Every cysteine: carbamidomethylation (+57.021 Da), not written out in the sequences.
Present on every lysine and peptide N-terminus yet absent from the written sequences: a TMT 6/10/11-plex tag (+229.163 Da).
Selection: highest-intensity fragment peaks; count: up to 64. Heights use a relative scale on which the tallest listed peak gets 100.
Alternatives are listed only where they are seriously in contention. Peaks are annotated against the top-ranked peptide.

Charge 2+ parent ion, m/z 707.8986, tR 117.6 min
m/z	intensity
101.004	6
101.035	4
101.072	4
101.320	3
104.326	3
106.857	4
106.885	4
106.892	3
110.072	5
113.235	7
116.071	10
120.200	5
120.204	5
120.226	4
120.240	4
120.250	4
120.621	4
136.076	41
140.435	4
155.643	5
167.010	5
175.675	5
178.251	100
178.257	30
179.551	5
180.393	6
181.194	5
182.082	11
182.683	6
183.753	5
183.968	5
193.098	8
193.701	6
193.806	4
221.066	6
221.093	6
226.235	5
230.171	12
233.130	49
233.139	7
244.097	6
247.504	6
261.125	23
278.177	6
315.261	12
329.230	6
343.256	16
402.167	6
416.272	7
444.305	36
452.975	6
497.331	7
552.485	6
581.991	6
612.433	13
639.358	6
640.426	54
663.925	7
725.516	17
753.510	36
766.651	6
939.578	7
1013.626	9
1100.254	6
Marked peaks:
imm Y 136.076
y_1 182.082
y_2-H2O 221.093
intact tag 230.171
a_1 315.261
b_1 343.256
y_3 402.167
b_2 444.305
a_4 612.433
b_4 640.426
a_5 725.516
b_5 753.510
b_7 1013.626
Peptide candidates:
1. ITPVIPYYGY [confident, 98%]
Monoisotopic mass: 1413.7747 Da
Error: +5.6 ppm
Matched intensity: 37%
Bonds covered: 6 of 9
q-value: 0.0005
Neutral mass: 1413.783 Da
Cleavage: one end was not made by the enzyme
Order taken from the database: P3-V4, P6-Y7, Y8-G9

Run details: Sample: Desulfitobacterium hafniense DCB-2. Recorded for this sample: strain: DCB-2; material: cells; extract: OFF-Gel peptide fraction; fraction: 05. Proteolysis: trypsin. The peptide ions were fragmented by HCD; the mass spectrometer was Orbitrap Fusion Lumos.